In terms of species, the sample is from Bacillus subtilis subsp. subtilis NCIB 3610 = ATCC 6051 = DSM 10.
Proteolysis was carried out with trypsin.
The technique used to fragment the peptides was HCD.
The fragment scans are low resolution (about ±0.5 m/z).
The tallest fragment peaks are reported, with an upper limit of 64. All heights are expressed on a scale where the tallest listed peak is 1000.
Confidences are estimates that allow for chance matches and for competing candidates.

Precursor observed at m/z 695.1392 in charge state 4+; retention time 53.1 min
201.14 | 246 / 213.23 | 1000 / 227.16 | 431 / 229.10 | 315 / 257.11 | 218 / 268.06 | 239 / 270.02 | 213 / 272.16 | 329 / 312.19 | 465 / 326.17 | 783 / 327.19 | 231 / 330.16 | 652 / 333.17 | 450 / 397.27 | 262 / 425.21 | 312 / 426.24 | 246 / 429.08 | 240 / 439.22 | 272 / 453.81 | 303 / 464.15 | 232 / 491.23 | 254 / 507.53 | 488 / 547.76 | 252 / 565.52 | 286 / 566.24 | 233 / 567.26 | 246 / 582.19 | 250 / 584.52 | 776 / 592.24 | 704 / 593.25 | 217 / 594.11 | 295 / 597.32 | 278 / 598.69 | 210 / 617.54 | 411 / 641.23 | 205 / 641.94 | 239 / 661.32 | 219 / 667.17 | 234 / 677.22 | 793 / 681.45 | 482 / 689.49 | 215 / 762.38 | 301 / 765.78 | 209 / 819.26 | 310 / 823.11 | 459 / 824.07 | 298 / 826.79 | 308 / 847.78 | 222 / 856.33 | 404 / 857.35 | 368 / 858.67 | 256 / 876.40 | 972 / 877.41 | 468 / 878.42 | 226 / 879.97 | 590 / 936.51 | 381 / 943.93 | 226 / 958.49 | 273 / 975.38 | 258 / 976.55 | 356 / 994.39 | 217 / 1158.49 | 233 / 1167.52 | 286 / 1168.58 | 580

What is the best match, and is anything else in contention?
- LDTLPEVIQQKPDLVIVGGGITSAADK, probability 99%

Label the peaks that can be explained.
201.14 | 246 a2 / 213.23 | 1000 ? / 227.16 | 431 ? / 229.10 | 315 b2 / 257.11 | 218 ? / 268.06 | 239 ? / 270.02 | 213 ? / 272.16 | 329 ? / 312.19 | 465 ? / 326.17 | 783 ? / 327.19 | 231 ? / 330.16 | 652 b3 / 333.17 | 450 y3 / 397.27 | 262 ? / 425.21 | 312 b4-18 / 426.24 | 246 ? / 429.08 | 240 ? / 439.22 | 272 ? / 453.81 | 303 ? / 464.15 | 232 ? / 491.23 | 254 y5 / 507.53 | 488 ? / 547.76 | 252 y17^3 / 565.52 | 286 ? / 566.24 | 233 ? / 567.26 | 246 ? / 582.19 | 250 ? / 584.52 | 776 ? / 592.24 | 704 y6 / 593.25 | 217 y6+i / 594.11 | 295 ? / 597.32 | 278 ? / 598.69 | 210 ? / 617.54 | 411 ? / 641.23 | 205 ? / 641.94 | 239 y14-18^2 / 661.32 | 219 ? / 667.17 | 234 ? / 677.22 | 793 ? / 681.45 | 482 ? / 689.49 | 215 ? / 762.38 | 301 y8 / 765.78 | 209 ? / 819.26 | 310 y9 / 823.11 | 459 ? / 824.07 | 298 ? / 826.79 | 308 ? / 847.78 | 222 ? / 856.33 | 404 ? / 857.35 | 368 ? / 858.67 | 256 ? / 876.40 | 972 y10 / 877.41 | 468 y10+i / 878.42 | 226 ? / 879.97 | 590 ? / 936.51 | 381 ? / 943.93 | 226 ? / 958.49 | 273 y11-17 / 975.38 | 258 y11 / 976.55 | 356 ? / 994.39 | 217 ? / 1158.49 | 233 ? / 1167.52 | 286 ? / 1168.58 | 580 y23^2

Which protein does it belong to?
3-hexulose-6-phosphate synthase (hxlA, P42405), residues 170 to 196.

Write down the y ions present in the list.
y3, y5, y6, y8, y9, y10, y11, y17 and y23.

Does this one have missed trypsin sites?
Missed cleavages: none.

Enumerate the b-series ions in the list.
b2 and b3.